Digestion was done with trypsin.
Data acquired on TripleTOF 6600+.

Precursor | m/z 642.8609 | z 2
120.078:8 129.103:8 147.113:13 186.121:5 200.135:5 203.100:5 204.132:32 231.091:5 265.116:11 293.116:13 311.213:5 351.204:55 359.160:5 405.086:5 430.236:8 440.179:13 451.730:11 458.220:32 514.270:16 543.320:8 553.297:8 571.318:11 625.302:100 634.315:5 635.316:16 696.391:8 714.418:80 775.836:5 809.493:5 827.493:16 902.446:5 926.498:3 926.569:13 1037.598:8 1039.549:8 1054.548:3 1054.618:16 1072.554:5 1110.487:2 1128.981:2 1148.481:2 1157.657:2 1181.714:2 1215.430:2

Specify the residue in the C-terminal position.
Lysine [K].

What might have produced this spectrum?
TEQVIPGKGEVK [near certain]

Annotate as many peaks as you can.
ion	m/z
y_1-H2O	129.103
y_1	147.113
a_2	203.100
b_3	359.160
b_4	458.220
y_5-NH3	543.320
b_5-H2O	553.297
b_5	571.318
y_7-H2O	696.391
y_7	714.418
y_8-H2O	809.493
y_8	827.493
y_9	926.569
y_10-NH3	1037.598
b_10	1039.549
y_10	1054.618

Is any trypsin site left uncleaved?
1 skipped, after K8.

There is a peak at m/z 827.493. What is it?
That peak, m/z 827.493, is y_8: the last 8 residues (IPGKGEVK), charge 1+.